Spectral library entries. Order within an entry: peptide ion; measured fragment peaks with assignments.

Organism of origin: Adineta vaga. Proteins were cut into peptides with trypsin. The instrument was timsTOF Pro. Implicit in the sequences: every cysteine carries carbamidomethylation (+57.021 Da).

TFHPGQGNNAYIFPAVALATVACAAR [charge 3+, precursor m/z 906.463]
(268.16, 9) int(PAV)
(316.17, 5) int(FPA)
(339.20, 12) int(PAVA)
(387.24, 5)
(415.23, 6) int(FPAV)
(452.29, 6) int(PAVAL)
(477.22, 17) y4
(486.27, 9)
(523.32, 7) int(PAVALA)
(548.26, 31) y5
(577.27, 5)
(585.26, 15) b11-18^2
(600.36, 5)
(628.29, 5)
(636.81, 6)
(641.80, 7) b12-18^2
(647.33, 25) y6
(650.80, 5)
(667.32, 5)
(748.38, 79) y7
(755.88, 4)
(773.37, 4)
(801.39, 5)
(802.35, 6)
(819.41, 100) y8
(915.43, 5)
(932.50, 50) y9
(953.43, 5) b9
(996.46, 4) a10
(1003.54, 49) y10
(1007.44, 9) b10-17
(1024.46, 51) b10
(1102.60, 22) y11
(1135.53, 6)
(1142.50, 11)
(1159.53, 25) a11
(1173.64, 13) y12
(1187.52, 67) b11
(1252.69, 9) y13-18
(1257.57, 6)
(1270.69, 79) y13
(1282.59, 16) b12-18
(1300.60, 54) b12
(1334.60, 6)
(1402.66, 8)
(1417.76, 35) y14
(1419.68, 14) a13
(1429.65, 12) b13-18
(1447.68, 49) b13
(1544.73, 19) b14
(1567.77, 6)
(1615.76, 27) b15
(1676.75, 5)
(1686.83, 6) a16
(1714.83, 23) b16
(1767.85, 4) b17-18
(1785.87, 33) b17
(1812.89, 5)
(1813.98, 7)
(1898.94, 11) b18
(1970.00, 9) b19
(2071.03, 6) b20
(2152.09, 4) b21-18
(5000.00, 12)
Probability: 0.99

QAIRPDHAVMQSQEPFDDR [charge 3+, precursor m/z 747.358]
(290.15, 2) y2
(387.71, 1)
(409.72, 2) b7^2
(494.77, 7) b9^2
(544.28, 4)
(553.30, 1)
(610.32, 2)
(626.77, 2) y10^2
(631.35, 1)
(649.30, 9) y5
(651.33, 2)
(692.83, 1)
(696.29, 3)
(731.86, 2) b13^2
(733.80, 1)
(740.36, 1)
(743.69, 1)
(744.44, 1)
(774.39, 1)
(778.34, 4) y6
(787.38, 1) b14-18^2
(789.40, 1)
(793.23, 1)
(800.41, 1) b7-18
(809.38, 2)
(845.40, 1)
(860.46, 2)
(872.48, 2)
(889.47, 10) b8
(906.36, 1)
(906.40, 6) y7
(970.52, 2) b9-18
(988.54, 10) b9
(990.54, 1)
(993.42, 4) y8
(1005.52, 1)
(1024.47, 3) b18-18^2
(1041.53, 1)
(1050.53, 4)
(1058.54, 5)
(1119.57, 9) b10
(1121.48, 4) y9
(1181.58, 3)
(1247.64, 6) b11
(1252.52, 2) y10
(1340.59, 2)
(1434.72, 2)
(1444.72, 2) b13-18
(1495.71, 21)
(1495.74, 3)
(1591.77, 7) b14
(1951.92, 3)
(1987.85, 3)
(2012.92, 5)
(2206.00, 3)
(2222.05, 31)
(2240.06, 100) precursor
(2984.14, 2)
(3731.20, 2)
(3738.22, 1)
(4011.03, 1)
(5000.00, 2)
Probability: 0.99

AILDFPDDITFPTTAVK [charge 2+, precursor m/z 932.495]
(334.13, 8)
(342.20, 12) int(ILD)
(367.24, 4)
(377.19, 4)
(397.24, 4)
(413.24, 27) b4
(441.20, 6) int(PDDI)
(447.23, 23) int(TFPT)
(473.24, 5) int(LDFP)
(517.26, 7)
(532.31, 22) a5
(545.29, 4)
(556.28, 7)
(560.31, 32) b5
(562.24, 5)
(575.28, 6)
(616.37, 48) y6
(643.84, 6) y12-18^2
(657.33, 5)
(688.32, 8)
(692.33, 7)
(702.35, 9)
(756.40, 4)
(762.34, 5)
(763.43, 17) y7
(771.38, 6)
(785.39, 4)
(803.40, 7)
(804.41, 4)
(851.39, 11)
(853.45, 27)
(864.46, 4)
(864.48, 32) y8
(884.45, 6)
(888.41, 7)
(902.47, 39)
(924.48, 11)
(934.47, 10)
(964.48, 8)
(966.50, 4)
(966.53, 16)
(977.56, 9) y9
(1000.50, 4) b9
(1015.56, 13)
(1019.51, 6)
(1065.60, 13)
(1092.59, 10) y10
(1166.64, 10)
(1173.62, 5)
(1174.63, 6)
(1208.62, 4)
(1287.67, 4)
(1304.68, 100) y12
(1395.75, 5)
(1451.74, 45) y13
(1628.85, 4)
(1645.86, 8)
(1679.85, 17) y15
(1843.95, 14)
(1863.96, 51)
(2552.23, 6)
(2792.35, 4)
(3691.83, 5)
(5000.00, 42)
Probability: 0.99

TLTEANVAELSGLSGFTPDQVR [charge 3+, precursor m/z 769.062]
(402.25, 14) y3
(413.20, 7)
(428.21, 5)
(484.24, 7)
(502.25, 5)
(515.25, 7)
(517.25, 5)
(517.28, 10) y4
(568.28, 4)
(571.31, 4)
(586.28, 5)
(597.29, 11)
(599.27, 10)
(614.33, 100) y5
(616.30, 15)
(622.31, 4)
(627.32, 5)
(640.34, 5)
(671.35, 6)
(684.35, 8)
(697.36, 5)
(698.30, 5)
(711.37, 8) b7-18
(712.35, 12) b7-17
(715.32, 6)
(715.37, 58) y6
(729.38, 30) b7
(782.39, 11)
(800.41, 15) b8
(810.39, 10)
(828.41, 9)
(862.44, 33) y7
(867.49, 4)
(901.45, 10) y8-18
(908.49, 5)
(911.44, 19) b9-18
(915.44, 4)
(919.46, 80) y8
(929.45, 9)
(929.46, 26) b9
(934.52, 5)
(962.47, 5)
(988.48, 13) y9-18
(1006.50, 84) y9
(1022.53, 12)
(1025.53, 6)
(1030.07, 5)
(1041.54, 7)
(1042.54, 17) b10
(1085.55, 5)
(1111.56, 18) b11-18
(1120.59, 10)
(1129.58, 5) b11
(1168.59, 20) b12-18
(1176.60, 17) y11
(1186.60, 11) b12
(1263.63, 13) y12
(1299.68, 6) b13
(1358.71, 5) y13-18
(1366.70, 6)
(1535.67, 4)
(1536.76, 12)
(2015.90, 8)
(5000.00, 25)
Probability: 0.99

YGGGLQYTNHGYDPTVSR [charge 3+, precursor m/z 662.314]
(221.09, 5) b2
(257.16, 6)
(420.22, 14)
(455.29, 5)
(513.19, 8)
(532.29, 7)
(532.76, 7)
(548.28, 9)
(559.32, 62) y5
(570.26, 12)
(633.95, 6)
(637.32, 6)
(644.28, 8)
(647.95, 10)
(648.62, 14)
(649.38, 6)
(674.35, 9) y6
(687.81, 5)
(697.32, 8)
(738.35, 9)
(776.45, 19)
(826.42, 8)
(830.89, 6)
(831.90, 10)
(851.33, 5)
(854.41, 15) y15^2
(871.41, 7)
(880.94, 5)
(882.93, 32) y16^2
(894.44, 22) y8
(896.43, 6)
(903.92, 6)
(912.46, 5)
(928.42, 10)
(1145.53, 7) y10
(1246.58, 24) y11
(1264.53, 7)
(1346.64, 24)
(1409.65, 55) y12
(1500.66, 23)
(1519.69, 41) y13-18
(1531.72, 33)
(1537.71, 35) y13
(1643.77, 14)
(1650.79, 23) y14
(1672.80, 9)
(1707.81, 30) y15
(1710.82, 15)
(1756.83, 8)
(1764.83, 60) y16
(1764.84, 65)
(1773.86, 50)
(1821.85, 100) y17
(1831.84, 8)
(1872.92, 10)
(1923.83, 14)
(1927.81, 7)
(1950.85, 12)
(1967.90, 18)
(1984.93, 37) precursor
(1984.93, 36)
(3310.82, 12)
(3835.24, 11)
(3967.69, 9)
Probability: 0.99